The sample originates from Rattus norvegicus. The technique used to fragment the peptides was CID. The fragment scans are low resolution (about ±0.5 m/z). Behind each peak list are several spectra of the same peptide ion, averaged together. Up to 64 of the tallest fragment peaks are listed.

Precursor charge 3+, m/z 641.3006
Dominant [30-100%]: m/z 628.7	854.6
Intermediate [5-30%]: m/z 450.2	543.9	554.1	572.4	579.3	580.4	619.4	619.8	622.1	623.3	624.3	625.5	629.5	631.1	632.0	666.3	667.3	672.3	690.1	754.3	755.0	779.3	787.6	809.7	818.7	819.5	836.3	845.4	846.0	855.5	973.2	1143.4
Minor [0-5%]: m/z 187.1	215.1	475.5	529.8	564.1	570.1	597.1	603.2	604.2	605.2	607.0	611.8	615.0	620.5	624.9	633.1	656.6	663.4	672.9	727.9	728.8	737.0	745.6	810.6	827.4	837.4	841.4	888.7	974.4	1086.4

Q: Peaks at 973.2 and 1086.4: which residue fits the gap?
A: Observed 113.2, residue mass 113.1, matched to leucine or isoleucine (L/I).

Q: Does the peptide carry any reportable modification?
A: No.

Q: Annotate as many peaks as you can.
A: {"y(4)": 450.2, "y(5)": 579.3, "y(6)": 666.3, "y(7)": 779.3, "y(8)": 836.3, "y(14)++": 754.3, "y(15)++": 818.7, "y(16)++": 854.6, "b(2)": 215.1, "b(9)": 973.2, "b(10)": 1086.4, "b(11)": 1143.4, "b(11)++": 572.4, "b(12)++": 628.7, "b(13)++": 672.3, "b(14)++": 737.0, "b(15)++": 787.6, "y(12)-H2O++": 623.3, "a(2)": 187.1, "a(6)": 631.1, "y(5) isotope": 580.4, "y(6) isotope": 667.3, "y(8) isotope": 837.4}

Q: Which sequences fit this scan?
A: DVAEEDADKLGLSETDSK, almost certain

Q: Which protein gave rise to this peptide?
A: Ral GTPase-activating protein subunit alpha-2 (Ralgapa2, P86411), residues 449 to 466.

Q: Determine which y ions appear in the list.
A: y4, y5, y6, y7, y8, y14, y15 and y16.